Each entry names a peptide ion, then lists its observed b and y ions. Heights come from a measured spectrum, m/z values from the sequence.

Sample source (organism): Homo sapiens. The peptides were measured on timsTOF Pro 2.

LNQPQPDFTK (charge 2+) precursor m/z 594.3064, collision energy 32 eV
356.19 | 84 [b3]
510.26 | 46 [y4]
607.31 | 77 [y5]
832.42 | 88 [y7]
960.48 | 100 [y8]
1074.52 | 82 [y9]

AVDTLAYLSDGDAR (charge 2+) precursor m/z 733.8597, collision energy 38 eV
286.14 | 19 [b3]
387.19 | 39 [b4]
418.20 | 19 [y4]
500.27 | 25 [b5]
533.23 | 21 [y5]
571.31 | 31 [b6]
620.26 | 100 [y6]
733.35 | 14 [y7]
734.37 | 37 [b7]
896.41 | 26 [y8]
934.49 | 13 [b9]
967.45 | 32 [y9]
1049.52 | 27 [b10]
1080.53 | 19 [y10]
1181.58 | 12 [y11]
1296.61 | 12 [y12]

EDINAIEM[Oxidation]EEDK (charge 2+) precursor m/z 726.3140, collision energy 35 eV
358.16 | 100 [b3]
472.20 | 36 [b4]
543.24 | 33 [b5]
667.26 | 38 [y5]
796.30 | 49 [y6]
909.39 | 55 [y7]
980.42 | 24 [y8]
1094.47 | 37 [y9]
1305.52 | 53 [b11]
1322.58 | 28 [y11]

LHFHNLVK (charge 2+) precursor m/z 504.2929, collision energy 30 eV
251.15 | 100 [b2]
359.27 | 38 [y3]
398.22 | 35 [b3]
473.31 | 37 [y4]
535.28 | 31 [b4]
610.37 | 37 [y5]
649.32 | 31 [b5]
757.44 | 28 [y6]
762.40 | 28 [b6]
861.47 | 23 [b7]
894.49 | 33 [y7]

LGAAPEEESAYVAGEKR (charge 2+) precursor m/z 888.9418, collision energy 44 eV
242.15 | 58 [b3]
539.28 | 100 [b6]
560.32 | 37 [y5]
659.38 | 81 [y6]
884.40 | 45 [b9]
893.48 | 38 [y8]
980.52 | 44 [y9]
1109.56 | 28 [y10]
1367.64 | 28 [y12]
1464.70 | 23 [y13]
1535.73 | 42 [y14]

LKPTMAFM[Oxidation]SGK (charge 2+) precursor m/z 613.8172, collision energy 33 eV
438.20 | 77 [y4]
585.27 | 70 [y5]
642.36 | 52 [b6]
787.35 | 62 [y7]
888.40 | 12 [y8]
985.45 | 73 [y9]
1080.52 | 100 [b10]

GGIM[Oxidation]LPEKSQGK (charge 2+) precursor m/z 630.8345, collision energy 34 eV
375.17 | 100 [b4]
488.25 | 46 [b5]
676.36 | 57 [y6]
714.35 | 73 [b7]
773.42 | 48 [y7]
886.50 | 18 [y8]
1057.53 | 27 [b10]
1146.62 | 37 [y10]

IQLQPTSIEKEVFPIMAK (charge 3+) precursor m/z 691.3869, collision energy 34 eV
242.15 | 87 [b2]
355.23 | 50 [b3]
462.27 | 54 [y4]
483.29 | 83 [b4]
559.33 | 93 [y5]
706.40 | 45 [y6]
795.43 | 100 [y14++]
805.46 | 69 [y7]
859.46 | 27 [y15++]
916.01 | 55 [y16++]
980.03 | 79 [y17++]
1062.60 | 29 [y9]
1191.64 | 25 [y10]
1589.86 | 38 [y14]

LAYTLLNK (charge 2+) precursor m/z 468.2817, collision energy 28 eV
374.24 | 88 [y3]
588.37 | 71 [y5]
675.41 | 8 [b6]
751.43 | 100 [y6]
822.47 | 8 [y7]

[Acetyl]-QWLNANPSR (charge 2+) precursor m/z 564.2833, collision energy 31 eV
544.28 | 99 [y5]
658.33 | 58 [y6]
771.41 | 64 [y7]
866.42 | 21 [b7]
957.49 | 100 [y8]

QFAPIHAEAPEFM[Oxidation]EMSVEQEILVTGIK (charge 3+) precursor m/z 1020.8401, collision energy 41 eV
317.22 | 45 [y3]
418.27 | 47 [y4]
517.33 | 68 [y5]
596.29 | 63 [b11++]
614.86 | 63 [y11++]
630.42 | 100 [y6]
669.83 | 49 [b12++]
743.35 | 40 [b13++]
743.50 | 53 [y7]
765.40 | 73 [b7]
807.87 | 71 [b14++]
861.94 | 52 [y15++]
872.55 | 38 [y8]
873.39 | 44 [b15++]
894.45 | 34 [b8]
916.90 | 33 [b16++]
935.47 | 38 [y16++]
965.48 | 45 [b9]
966.44 | 54 [b17++]
1000.60 | 19 [y9]
1030.96 | 38 [b18++]
1048.52 | 33 [y18++]
1084.04 | 58 [y19++]
1129.65 | 24 [y10]
1148.56 | 9 [y20++]
1159.51 | 47 [b20++]
1191.58 | 32 [b11]
1216.05 | 31 [b21++]
1228.71 | 23 [y11]
1315.75 | 24 [y12]
1322.13 | 42 [b23++]
1338.65 | 27 [b12]
1446.79 | 42 [y13]
1485.68 | 28 [b13]
1614.73 | 24 [b14]

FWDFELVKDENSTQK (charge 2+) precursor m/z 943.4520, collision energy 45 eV
334.15 | 9 [b2]
376.22 | 48 [y3]
449.18 | 67 [b3]
463.25 | 48 [y4]
577.29 | 100 [y5]
596.25 | 23 [b4]
706.34 | 51 [y6]
725.29 | 58 [b5]
821.36 | 36 [y7]
838.38 | 35 [b6]
937.45 | 36 [b7]
949.46 | 36 [y8]
1048.53 | 25 [y9]
1065.54 | 37 [b8]
1161.61 | 50 [y10]
1180.57 | 54 [b9]
1437.72 | 37 [y12]
1552.75 | 27 [y13]

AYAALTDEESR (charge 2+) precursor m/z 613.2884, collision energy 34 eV
262.15 | 95 [y2]
306.14 | 54 [b3]
377.18 | 73 [b4]
391.19 | 100 [y3]
520.24 | 54 [y4]
635.26 | 68 [y5]
706.34 | 51 [b7]
736.31 | 75 [y6]
849.39 | 52 [y7]
920.43 | 40 [y8]
991.47 | 48 [y9]

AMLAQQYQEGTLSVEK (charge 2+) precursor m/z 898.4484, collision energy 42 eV
203.08 | 71 [b2]
316.17 | 80 [b3]
375.22 | 54 [y3]
387.21 | 67 [b4]
462.26 | 71 [y4]
515.26 | 64 [b5]
575.34 | 34 [y5]
643.32 | 53 [b6]
676.39 | 100 [y6]
733.41 | 52 [y7]
806.39 | 52 [b7]
862.45 | 90 [y8]
934.45 | 52 [b8]
990.51 | 46 [y9]
1063.49 | 63 [b9]
1153.57 | 46 [y10]
1221.56 | 39 [b11]
1281.63 | 44 [y11]
1334.64 | 39 [b12]
1409.69 | 25 [y12]
1421.67 | 35 [b13]